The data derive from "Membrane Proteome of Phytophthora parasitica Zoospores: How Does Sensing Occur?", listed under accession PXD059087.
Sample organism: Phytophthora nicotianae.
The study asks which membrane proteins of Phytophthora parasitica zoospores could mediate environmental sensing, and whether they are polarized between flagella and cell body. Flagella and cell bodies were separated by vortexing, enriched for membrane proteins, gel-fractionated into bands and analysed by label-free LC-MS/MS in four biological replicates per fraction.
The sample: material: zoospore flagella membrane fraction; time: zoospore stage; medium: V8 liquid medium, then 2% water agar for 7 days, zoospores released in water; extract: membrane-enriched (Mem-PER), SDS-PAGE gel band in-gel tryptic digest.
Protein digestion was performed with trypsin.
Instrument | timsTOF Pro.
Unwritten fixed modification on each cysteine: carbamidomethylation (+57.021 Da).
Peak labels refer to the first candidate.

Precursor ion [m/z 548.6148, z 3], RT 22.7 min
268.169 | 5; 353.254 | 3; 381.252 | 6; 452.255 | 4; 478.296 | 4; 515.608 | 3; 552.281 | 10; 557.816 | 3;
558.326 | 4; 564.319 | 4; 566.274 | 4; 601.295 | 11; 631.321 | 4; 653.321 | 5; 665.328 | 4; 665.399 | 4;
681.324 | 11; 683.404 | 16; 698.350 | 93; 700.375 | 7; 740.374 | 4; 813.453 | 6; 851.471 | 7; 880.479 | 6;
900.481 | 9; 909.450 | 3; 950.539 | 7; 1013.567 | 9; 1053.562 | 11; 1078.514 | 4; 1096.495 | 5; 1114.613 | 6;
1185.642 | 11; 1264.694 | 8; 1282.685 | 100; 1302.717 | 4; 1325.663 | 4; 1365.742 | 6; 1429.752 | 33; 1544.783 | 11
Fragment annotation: 700.375 [y6+]; 813.453 [y7+ +I]; 900.481 [y8+ +S]; 1013.567 [y9+ +L]; 1114.613 [y10+ +T]; 557.816 [y10++]; 1185.642 [y11+ +A]; 1282.685 [y12+ +P]; 1429.752 [y13+ +M[Oxidation]]; 1544.783 [y14+ +D]; 1264.694 [y12-H2O+]; 1365.742 [y13-CH4SO+]; 880.479 [b9-CH4SO+]; 653.321 [b12-H2O++]; 740.374 [b14-H2O++]
Suggested sequence: VDM[Oxidation]PATLSIHLESSK
Confidence: 99%
Modified residues: oxidation on M3; Monoisotopic mass: 1642.8236 Da; Share of listed intensity explained: 49%; Cleavages seen: 9 of 14; Measured neutral mass: 1642.823 Da; Stretches of unproven order: H10-K15